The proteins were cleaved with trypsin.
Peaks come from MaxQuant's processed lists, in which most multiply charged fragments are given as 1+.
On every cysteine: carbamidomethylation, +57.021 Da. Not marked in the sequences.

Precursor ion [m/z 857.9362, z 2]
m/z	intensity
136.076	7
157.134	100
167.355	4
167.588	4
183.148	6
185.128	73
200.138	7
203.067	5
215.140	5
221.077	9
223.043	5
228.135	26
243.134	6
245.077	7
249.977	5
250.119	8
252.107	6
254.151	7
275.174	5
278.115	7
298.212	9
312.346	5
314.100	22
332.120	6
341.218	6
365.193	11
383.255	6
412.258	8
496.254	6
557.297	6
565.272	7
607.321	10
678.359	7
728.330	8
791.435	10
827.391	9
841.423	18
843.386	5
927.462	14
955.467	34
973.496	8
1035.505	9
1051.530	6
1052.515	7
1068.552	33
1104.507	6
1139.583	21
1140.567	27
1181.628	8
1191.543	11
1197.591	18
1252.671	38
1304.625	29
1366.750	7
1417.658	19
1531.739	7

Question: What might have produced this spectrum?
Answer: AILNYAELHNLLEDS (99%)

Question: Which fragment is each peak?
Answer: imm. Y = 136.076 | a2 = 157.134 | b2 = 185.128 | internal-LN-CO = 200.138 | y2-H2O = 203.067 | internal-EL-CO = 215.140 | y2 = 221.077 | internal-LN = 228.135 | internal-EL = 243.134 | internal-ED = 245.077 | internal-NY-CO = 250.119 | internal-HN = 252.107 | internal-NY = 278.115 | b3 = 298.212 | internal-ILN = 341.218 | internal-LHN = 365.193 | b4 = 412.258 | y7 = 827.391 | b10 = 1139.583 | y10 = 1140.567 | b11 = 1252.671 | y12 = 1417.658

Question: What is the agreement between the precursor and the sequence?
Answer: m/z (calc) = 857.9360; error = +0.3 ppm.